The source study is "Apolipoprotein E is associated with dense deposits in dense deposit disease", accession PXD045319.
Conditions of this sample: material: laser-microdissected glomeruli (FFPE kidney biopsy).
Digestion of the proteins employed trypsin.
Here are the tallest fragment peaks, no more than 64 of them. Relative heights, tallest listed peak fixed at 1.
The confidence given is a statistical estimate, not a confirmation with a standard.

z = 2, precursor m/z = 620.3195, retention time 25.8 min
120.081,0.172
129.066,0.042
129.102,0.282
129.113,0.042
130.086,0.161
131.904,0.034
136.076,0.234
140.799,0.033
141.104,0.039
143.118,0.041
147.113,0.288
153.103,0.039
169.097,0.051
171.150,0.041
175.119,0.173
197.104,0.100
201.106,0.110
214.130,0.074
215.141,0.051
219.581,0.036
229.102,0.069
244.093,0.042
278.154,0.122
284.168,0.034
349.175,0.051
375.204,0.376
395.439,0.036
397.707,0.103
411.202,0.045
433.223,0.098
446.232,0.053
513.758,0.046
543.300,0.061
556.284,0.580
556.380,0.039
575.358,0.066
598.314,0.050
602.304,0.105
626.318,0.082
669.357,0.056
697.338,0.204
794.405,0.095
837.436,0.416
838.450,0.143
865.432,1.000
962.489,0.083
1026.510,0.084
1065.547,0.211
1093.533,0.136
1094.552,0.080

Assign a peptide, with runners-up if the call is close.
1. GRPWEAPAPMK | almost certain, 99%

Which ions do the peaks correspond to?
ion	m/z
b8	865.432
a8	837.436
y3	375.204
y1	147.113
y1-H2O	129.102
b6	697.338
y1-NH3	130.086
b10	1093.533
y2	278.154
int. PM-CO	201.106
b7++	397.707
b2-NH3	197.104
b8++	433.223
b7	794.405
y9	1026.510
b9	962.489
b2	214.130
int. PM	229.102
y5	543.300
b6++	349.175
int. AP	169.097
y9++	513.758
imm(R)	129.113
int. AP-CO	141.104

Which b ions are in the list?
b2, b6, b7, b8, b9 and b10.

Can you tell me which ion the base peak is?
The annotation at m/z 865.432 is b8, which stands for the first 8 residues (GRPWEAPA), charge 1+.